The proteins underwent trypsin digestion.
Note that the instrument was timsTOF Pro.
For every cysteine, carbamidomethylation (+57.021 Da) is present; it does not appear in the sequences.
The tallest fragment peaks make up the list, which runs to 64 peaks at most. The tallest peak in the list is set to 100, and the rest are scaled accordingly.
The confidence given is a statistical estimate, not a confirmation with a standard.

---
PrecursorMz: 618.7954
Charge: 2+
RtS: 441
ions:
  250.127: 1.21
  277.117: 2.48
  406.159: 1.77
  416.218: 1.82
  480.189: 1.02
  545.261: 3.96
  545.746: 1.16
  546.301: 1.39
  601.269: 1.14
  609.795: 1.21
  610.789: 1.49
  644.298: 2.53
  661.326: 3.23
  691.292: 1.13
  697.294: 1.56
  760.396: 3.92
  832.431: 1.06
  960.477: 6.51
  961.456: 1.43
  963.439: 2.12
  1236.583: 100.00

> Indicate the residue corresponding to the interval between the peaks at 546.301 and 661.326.
It works out to 115.025, which fits aspartate (D) (residue mass 115.027).

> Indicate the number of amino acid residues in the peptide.
10 residues.

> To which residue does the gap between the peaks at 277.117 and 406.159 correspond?
They sit 129.042 apart, and that matches glutamate (E) (residue mass 129.043).

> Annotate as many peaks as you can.
y4 = 546.30, y5 = 661.33, y6 = 760.40, y7++ = 416.22, y8 = 960.48, y9++ = 545.26, b2 = 277.12, b3 = 406.16, b6 = 691.29, b8 = 961.46, b9++ = 545.75, y5-NH3 = 644.30, parent-H2O++ = 609.80, parent = 1236.58

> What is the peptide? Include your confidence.
FEEAVDRNEK (confidence 99%)

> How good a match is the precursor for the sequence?
The calculated m/z is 618.7964, so the error is -1.6 ppm.

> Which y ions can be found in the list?
y4, y5, y6, y7, y8 and y9.

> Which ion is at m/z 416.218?
The ion observed at m/z 416.218 is y7++. It represents the last 7 residues (AVDRNEK), charge 2+.